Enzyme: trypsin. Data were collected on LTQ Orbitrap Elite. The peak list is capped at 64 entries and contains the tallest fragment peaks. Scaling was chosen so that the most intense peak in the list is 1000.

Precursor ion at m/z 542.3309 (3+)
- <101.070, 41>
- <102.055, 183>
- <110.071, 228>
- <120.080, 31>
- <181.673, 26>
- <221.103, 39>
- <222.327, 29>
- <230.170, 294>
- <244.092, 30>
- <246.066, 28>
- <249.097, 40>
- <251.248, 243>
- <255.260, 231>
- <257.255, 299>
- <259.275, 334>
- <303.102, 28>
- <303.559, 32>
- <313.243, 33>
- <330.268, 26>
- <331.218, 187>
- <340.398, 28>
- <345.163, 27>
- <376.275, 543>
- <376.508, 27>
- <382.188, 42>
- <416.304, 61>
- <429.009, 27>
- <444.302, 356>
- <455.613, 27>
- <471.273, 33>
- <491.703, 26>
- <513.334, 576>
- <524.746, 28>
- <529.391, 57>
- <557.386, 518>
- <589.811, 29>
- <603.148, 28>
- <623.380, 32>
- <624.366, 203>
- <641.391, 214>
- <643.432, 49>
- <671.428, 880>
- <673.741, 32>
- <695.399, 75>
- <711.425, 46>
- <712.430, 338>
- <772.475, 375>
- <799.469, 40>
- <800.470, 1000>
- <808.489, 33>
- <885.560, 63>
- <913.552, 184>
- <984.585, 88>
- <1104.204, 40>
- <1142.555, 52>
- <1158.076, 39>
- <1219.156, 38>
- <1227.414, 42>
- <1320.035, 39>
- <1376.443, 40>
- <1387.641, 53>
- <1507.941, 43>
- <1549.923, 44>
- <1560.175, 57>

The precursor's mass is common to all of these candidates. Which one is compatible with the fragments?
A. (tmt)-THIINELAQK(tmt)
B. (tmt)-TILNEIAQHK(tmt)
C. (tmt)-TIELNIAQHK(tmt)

Option B: (tmt)-TILNEIAQHK(tmt).

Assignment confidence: high
Assigned peaks:
376.275 y1
513.334 y2
641.391 y3
712.430 y4
331.218 b1
444.302 b2
557.386 b3
671.428 b4
800.470 b5
913.552 b6
984.585 b7
623.380 y3-18
624.366 y3-17
695.399 y4-17
808.489 y5-17
416.304 a2
529.391 a3
643.432 a4
772.475 a5
885.560 a6
244.092 internal-NE
101.070 imm(Q)
102.055 imm(E)
110.071 imm(H)
230.170 whole tag